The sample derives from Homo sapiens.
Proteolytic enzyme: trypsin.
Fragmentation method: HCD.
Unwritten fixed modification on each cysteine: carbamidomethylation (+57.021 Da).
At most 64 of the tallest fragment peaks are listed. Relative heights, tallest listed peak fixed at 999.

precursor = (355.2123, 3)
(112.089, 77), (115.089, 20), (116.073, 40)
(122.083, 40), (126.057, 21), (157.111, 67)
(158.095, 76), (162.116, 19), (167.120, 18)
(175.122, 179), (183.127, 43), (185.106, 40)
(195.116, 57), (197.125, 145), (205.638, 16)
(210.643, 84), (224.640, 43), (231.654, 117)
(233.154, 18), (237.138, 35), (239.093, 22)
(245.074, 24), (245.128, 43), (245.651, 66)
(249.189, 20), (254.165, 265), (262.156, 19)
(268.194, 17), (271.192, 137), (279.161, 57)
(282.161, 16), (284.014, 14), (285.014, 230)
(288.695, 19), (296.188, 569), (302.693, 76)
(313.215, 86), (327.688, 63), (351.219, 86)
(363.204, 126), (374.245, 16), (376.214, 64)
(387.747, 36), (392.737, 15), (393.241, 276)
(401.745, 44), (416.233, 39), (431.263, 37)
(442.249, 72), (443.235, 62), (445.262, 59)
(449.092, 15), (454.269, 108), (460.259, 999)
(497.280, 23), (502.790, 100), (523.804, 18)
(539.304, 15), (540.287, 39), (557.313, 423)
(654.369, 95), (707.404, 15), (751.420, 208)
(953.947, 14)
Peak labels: 175.12 = y1; 262.16 = y2; 363.20 = y3; 460.26 = y4; 557.31 = y5; 279.16 = y5^2; 654.37 = y6; 327.69 = y6^2; 751.42 = y7; 376.21 = y7^2; 454.27 = y8^2; 313.22 = b2; 157.11 = b2^2; 205.64 = b3^2; 254.17 = b4^2; 302.69 = b5^2; 351.22 = b6^2; 401.75 = b7^2; 445.26 = b8^2; 158.10 = y1-NH3; 245.13 = y2-NH3; 442.25 = y4-H2O; 443.24 = y4-NH3; 539.30 = y5-H2O; 540.29 = y5-NH3; 296.19 = b2-NH3; 393.24 = b3-NH3; 197.13 = b3-NH3^2; 245.65 = b4-NH3^2; 392.74 = b7-H2O^2; 167.12 = int PP-CO; 195.12 = int PP; 112.09 = Imm-R-NH3
First choice: RRPPPPTSR
How sure: 0.99
Other candidates: none found
Mods: none
Molecular formula: C45H78N18O12
Share of listed intensity explained: 77%
Bonds covered: 8 of 8
Source protein: Carnosine N-methyltransferase (CARNMT1, Q8N4J0)
Stretches of unproven order: none